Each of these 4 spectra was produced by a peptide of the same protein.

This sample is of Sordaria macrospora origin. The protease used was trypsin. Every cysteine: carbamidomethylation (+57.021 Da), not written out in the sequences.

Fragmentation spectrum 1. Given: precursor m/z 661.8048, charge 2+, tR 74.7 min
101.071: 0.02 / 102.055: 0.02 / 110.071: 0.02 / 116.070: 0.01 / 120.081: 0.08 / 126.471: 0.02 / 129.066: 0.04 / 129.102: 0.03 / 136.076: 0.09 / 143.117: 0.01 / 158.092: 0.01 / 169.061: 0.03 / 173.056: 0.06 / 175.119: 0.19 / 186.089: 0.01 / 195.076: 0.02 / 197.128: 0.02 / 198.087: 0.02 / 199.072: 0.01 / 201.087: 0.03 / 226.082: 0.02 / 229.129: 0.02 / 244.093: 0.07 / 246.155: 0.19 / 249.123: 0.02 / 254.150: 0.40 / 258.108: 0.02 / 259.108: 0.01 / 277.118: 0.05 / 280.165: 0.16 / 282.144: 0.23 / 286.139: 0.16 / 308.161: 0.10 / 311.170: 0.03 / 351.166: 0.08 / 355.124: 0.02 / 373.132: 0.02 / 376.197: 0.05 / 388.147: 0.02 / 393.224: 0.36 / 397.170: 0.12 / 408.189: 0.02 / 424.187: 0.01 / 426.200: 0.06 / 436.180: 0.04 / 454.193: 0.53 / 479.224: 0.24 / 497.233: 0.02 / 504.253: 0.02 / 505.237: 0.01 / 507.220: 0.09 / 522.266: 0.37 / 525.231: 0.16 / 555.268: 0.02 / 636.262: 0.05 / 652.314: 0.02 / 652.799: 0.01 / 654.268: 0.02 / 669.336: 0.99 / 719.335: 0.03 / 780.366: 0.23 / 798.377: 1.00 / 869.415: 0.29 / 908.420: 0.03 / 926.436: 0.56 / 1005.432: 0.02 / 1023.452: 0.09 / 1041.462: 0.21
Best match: (-17.03)-QGIDGAEFEFAR
Chance of being right: 0.99
Peak labels:
101.071: imm(Q)
102.055: imm(E)
120.081: imm(F)
129.066: int. GA
158.092: y_1-NH3
169.061: b_2
173.056: int. DG
175.119: y_1
201.087: int. AE
229.129: y_2-NH3
244.093: int. DGA
246.155: y_2
249.123: int. EF-CO
254.150: a_3
258.108: int. GAE
259.108: int. EF-H2O
277.118: int. EF
282.144: b_3
286.139: int. GID
373.132: int. DGAE
376.197: y_3-NH3
393.224: y_3
397.170: b_4
424.187: int. FEF
426.200: a_5
436.180: b_5-H2O
454.193: b_5
497.233: a_6
504.253: y_4-H2O
505.237: y_4-NH3
507.220: b_6-H2O
522.266: y_4
525.231: b_6
636.262: b_7-H2O
652.314: y_5-NH3
652.799: precursor-H2O++
654.268: b_7
669.336: y_5
780.366: y_6-H2O
798.377: y_6
869.415: y_7
908.420: y_8-H2O
926.436: y_8
1023.452: y_9-H2O
1041.462: y_9

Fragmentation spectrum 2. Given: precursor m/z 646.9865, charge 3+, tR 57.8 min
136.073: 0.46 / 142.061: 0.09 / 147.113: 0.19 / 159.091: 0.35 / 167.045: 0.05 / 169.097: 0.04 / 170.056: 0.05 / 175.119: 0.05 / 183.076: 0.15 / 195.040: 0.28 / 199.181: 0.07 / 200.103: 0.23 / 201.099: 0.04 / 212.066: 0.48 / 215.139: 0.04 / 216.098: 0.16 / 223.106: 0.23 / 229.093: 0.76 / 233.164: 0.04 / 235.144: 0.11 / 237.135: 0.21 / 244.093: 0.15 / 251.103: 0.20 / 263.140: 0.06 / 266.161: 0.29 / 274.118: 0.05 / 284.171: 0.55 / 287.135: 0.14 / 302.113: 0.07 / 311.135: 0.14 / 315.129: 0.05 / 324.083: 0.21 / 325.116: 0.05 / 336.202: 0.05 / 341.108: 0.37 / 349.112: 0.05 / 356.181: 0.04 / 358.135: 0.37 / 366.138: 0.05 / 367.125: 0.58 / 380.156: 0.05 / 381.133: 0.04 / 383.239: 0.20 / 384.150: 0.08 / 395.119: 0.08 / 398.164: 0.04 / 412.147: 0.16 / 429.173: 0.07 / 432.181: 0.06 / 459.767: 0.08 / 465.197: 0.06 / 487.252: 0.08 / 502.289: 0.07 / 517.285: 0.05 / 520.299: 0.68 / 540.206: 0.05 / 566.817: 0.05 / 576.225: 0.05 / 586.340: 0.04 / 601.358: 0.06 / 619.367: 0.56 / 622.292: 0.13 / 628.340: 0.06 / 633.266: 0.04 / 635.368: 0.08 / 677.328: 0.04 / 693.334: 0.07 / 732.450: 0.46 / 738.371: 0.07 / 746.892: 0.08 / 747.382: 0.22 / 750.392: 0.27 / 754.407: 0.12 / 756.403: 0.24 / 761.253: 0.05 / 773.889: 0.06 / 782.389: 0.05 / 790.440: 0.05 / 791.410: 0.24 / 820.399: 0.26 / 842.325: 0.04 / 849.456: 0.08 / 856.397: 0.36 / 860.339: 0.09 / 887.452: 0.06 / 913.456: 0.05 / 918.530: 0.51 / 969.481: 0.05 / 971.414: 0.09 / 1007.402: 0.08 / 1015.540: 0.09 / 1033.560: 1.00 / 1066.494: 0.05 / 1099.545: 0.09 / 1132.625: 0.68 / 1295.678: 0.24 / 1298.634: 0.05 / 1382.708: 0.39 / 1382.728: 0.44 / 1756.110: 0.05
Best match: NNEAQSYVDWLVHVHK
Chance of being right: 0.99
Peak labels:
136.073: imm(Y)
147.113: y_1
159.091: imm(W)
200.103: int. AQ
201.099: a_2
212.066: b_2-NH3
216.098: int. QS
223.106: int. SY-CO
229.093: b_2
235.144: int. YV-CO
237.135: int. VH
244.093: int. NE
251.103: int. SY
263.140: int. YV
266.161: y_2-H2O
274.118: int. DW-CO
284.171: y_2
287.135: int. AQS
302.113: int. DW
315.129: int. NEA
336.202: int. VHV
341.108: b_3-NH3
358.135: b_3
383.239: y_3
412.147: b_4-NH3
429.173: b_4
459.767: y_7++
465.197: int. SYVD
502.289: y_4-H2O
517.285: y_8++
520.299: y_4
540.206: b_5-NH3
566.817: y_9++
619.367: y_5
732.450: y_6
746.892: y_12-H2O++
747.382: y_12-NH3++
791.410: y_13++
918.530: y_7
1015.540: y_8-H2O
1033.560: y_8
1132.625: y_9
1295.678: y_10
1382.728: y_11
Probably mixed in: IEEELGDNAIYAGENFR, charge 3, m/z 647.31; its peaks: y_1 175.119, y_5 622.292, y_6 693.334, y_7 856.397, y_8 969.481

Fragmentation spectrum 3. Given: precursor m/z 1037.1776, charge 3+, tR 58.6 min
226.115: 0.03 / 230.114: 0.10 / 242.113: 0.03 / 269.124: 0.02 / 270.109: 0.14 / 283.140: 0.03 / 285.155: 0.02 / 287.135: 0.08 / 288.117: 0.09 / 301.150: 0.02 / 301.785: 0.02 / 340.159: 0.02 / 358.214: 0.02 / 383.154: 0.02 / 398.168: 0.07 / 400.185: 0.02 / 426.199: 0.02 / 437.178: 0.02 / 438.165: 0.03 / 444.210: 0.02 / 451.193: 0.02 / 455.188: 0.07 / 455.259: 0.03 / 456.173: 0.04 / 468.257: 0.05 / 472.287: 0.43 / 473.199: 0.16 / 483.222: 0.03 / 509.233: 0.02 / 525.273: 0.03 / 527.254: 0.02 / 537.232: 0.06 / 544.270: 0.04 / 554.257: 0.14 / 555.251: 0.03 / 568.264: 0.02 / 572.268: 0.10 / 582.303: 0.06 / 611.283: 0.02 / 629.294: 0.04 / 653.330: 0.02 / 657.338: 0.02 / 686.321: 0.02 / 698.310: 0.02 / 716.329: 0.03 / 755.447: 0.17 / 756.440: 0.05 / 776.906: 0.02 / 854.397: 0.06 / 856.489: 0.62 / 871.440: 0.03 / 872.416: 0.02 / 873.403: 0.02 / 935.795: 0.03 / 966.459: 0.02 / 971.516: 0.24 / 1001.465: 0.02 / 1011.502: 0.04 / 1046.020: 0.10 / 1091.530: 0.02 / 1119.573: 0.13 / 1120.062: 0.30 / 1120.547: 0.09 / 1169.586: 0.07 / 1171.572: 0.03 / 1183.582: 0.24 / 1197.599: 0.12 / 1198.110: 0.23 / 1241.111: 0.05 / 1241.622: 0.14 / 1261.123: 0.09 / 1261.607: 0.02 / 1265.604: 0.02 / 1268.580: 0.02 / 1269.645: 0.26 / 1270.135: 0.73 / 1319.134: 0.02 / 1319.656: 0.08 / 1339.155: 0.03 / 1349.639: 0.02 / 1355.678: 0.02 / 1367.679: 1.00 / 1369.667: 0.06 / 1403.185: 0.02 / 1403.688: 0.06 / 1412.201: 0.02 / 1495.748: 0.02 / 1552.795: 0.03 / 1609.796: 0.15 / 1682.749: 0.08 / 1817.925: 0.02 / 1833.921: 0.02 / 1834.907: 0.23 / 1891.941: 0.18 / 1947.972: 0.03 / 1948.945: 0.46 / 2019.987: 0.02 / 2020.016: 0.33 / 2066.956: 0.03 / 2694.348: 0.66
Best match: DATQGVGSGVFAAGGPQGGKPSPDDTPSVPLSR
Chance of being right: 0.99
Peak labels:
230.114: int. TQ
269.124: int. TQG-H2O
270.109: b_3-H2O
283.140: int. GPQ
285.155: int. QGV
287.135: int. TQG
288.117: b_3
301.150: int. ATQ
340.159: int. GGPQ
358.214: y_3-NH3
398.168: b_4-H2O
455.188: b_5-H2O
455.259: y_4-NH3
456.173: b_5-NH3
468.257: int. PQGGK
472.287: y_4
473.199: b_5
544.270: a_6
554.257: b_6-H2O
555.251: b_6-NH3
572.268: b_6
611.283: b_7-H2O
629.294: b_7
698.310: b_8-H2O
716.329: b_8
755.447: y_7
776.906: y_15++
854.397: b_10-H2O
856.489: y_8
872.416: b_10
966.459: y_20-NH3++
971.516: y_9
1001.465: b_11-H2O
1046.020: y_22++
1119.573: y_23++
1183.582: y_11
1197.599: y_25++
1198.110: y_25++ iso1
1241.111: y_26++
1241.622: y_26++ iso1
1261.123: y_27-NH3++
1269.645: y_27++
1339.155: y_29-NH3++
1367.679: y_13
1403.185: y_30-NH3++
1495.748: y_14
1552.795: y_15
1609.796: y_16
1817.925: y_18-NH3
1834.907: y_18
1891.941: y_19
1948.945: y_20
2020.016: y_21
2694.348: y_29

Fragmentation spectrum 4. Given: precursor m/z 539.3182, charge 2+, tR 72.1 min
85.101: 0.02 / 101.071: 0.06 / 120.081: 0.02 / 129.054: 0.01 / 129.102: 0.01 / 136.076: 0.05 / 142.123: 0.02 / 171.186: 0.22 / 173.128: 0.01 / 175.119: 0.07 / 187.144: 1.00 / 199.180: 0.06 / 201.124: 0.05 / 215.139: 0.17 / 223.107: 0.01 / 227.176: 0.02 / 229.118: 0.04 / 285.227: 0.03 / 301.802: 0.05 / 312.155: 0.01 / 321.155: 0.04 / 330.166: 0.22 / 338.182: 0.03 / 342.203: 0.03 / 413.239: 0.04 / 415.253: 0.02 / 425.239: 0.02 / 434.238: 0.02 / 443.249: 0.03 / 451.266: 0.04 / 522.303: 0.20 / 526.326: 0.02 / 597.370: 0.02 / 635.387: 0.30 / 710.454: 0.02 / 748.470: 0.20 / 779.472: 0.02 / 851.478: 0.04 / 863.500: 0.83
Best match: TIDILALYR
Chance of being right: 0.99
Peak labels:
136.076: imm(Y)
175.119: y_1
187.144: a_2
199.180: int. IL-CO
201.124: int. ID-CO
215.139: b_2
227.176: int. IL
229.118: int. ID
312.155: b_3-H2O
321.155: y_2-NH3
330.166: b_3
338.182: y_2
342.203: int. IDI
413.239: int. DILA
415.253: a_4
425.239: b_4-H2O
434.238: y_3-NH3
443.249: b_4
451.266: y_3
522.303: y_4
635.387: y_5
748.470: y_6
863.500: y_7

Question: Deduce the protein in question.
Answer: Uncharacterized protein (SMACR_05922, A0A8S9A0C2).

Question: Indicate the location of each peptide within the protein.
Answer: DATQGVGSGVFAAGGPQGGKPSPDDTPSVPLSR (213-245), TIDILALYR (797-805), QGIDGAEFEFAR (988-999), NNEAQSYVDWLVHVHK (1006-1021).

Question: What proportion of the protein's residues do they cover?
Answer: Covered residues: 70/1053 (7%).